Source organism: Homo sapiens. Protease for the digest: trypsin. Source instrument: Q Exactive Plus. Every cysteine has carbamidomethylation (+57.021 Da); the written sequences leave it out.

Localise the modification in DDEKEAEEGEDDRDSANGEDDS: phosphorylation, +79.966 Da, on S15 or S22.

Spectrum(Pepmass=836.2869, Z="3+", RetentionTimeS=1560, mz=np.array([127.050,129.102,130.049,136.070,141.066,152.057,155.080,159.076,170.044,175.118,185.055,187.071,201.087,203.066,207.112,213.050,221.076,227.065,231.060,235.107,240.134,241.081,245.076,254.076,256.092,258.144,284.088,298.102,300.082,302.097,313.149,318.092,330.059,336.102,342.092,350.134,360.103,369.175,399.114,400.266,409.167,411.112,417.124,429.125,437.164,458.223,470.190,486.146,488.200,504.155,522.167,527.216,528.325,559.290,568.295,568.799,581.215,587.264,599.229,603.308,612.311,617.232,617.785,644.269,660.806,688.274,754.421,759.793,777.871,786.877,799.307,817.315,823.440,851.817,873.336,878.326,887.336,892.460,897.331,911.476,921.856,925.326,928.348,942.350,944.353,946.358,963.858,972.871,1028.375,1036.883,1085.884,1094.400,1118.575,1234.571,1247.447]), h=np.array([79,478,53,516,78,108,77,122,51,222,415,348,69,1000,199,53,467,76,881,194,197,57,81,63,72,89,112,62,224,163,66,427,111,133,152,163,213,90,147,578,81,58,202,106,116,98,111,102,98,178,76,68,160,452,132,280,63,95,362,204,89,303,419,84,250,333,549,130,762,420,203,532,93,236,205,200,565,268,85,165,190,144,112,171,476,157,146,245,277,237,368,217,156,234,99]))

The assignment to S15 agrees with y2 at 221.076, y3 at 336.102 and y5 at 522.167, while the assignment to S22 does not. It sits on S15: DDEKEAEEGEDDRDS[+79.9663]ANGEDDS.

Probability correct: 0.99
Assigned peaks: 203.066 (a2), 213.050 (b2-H2O), 221.076 (y2), 231.060 (b2), 284.088 (GED-H2O internal), 302.097 (GED internal), 318.092 (y3-H2O), 336.102 (y3), 342.092 (b3-H2O), 360.103 (b3), 409.167 (b7^2), 417.124 (GEDD internal), 458.223 (EKEA internal), 470.190 (b4-H2O), 488.200 (b4), 504.155 (y5-H2O), 522.167 (y5), 599.229 (b5-H2O), 617.232 (b5), 688.274 (b6), 759.793 (b13^2), 799.307 (b7-H2O), 817.315 (b7), 851.817 (b15-H3PO4^2), 887.336 (b16-H3PO4^2), 928.348 (b8-H2O), 944.353 (b17-H3PO4^2), 946.358 (b8), 972.871 (b18-H3PO4^2), 1247.447 (b11)